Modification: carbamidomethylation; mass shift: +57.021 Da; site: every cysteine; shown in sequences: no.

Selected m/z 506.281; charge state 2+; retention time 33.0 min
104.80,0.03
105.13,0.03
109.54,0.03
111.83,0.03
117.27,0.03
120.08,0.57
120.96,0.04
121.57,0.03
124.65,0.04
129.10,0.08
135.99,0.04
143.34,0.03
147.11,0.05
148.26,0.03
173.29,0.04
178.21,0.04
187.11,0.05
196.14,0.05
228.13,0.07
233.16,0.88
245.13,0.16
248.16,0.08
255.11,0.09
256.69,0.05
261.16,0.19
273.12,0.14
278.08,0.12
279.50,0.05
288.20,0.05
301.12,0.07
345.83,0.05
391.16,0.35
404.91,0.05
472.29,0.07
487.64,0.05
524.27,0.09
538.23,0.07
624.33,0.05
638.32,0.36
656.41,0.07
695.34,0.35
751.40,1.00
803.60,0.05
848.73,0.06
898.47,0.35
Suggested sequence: LFINM[Dioxidation]ITK
P(correct): 0.90
Bonds covered: 6 of 7 | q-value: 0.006 | Neutral mass: 1010.547 Da
Labelled peaks:
147.11,y1+
248.16,y2+
524.27,y4+
638.32,y5+
751.40,y6+
898.47,y7+
261.16,b2+
129.10,y1-H2O+
233.16,a2+
228.13,int. IN
278.08,int. NM[Dioxidation]
391.16,int. INM[Dioxidation]
538.23,int. FINM[Dioxidation]
120.08,imm F

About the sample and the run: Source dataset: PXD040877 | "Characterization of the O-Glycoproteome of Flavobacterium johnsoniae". Sample organism: Flavobacterium johnsoniae UW101. Sample conditions: strain: UW101; extract: SDS-PAGE gel bands, trypsin digest. Protein cleavage by trypsin. Which instrument? Orbitrap Fusion Lumos.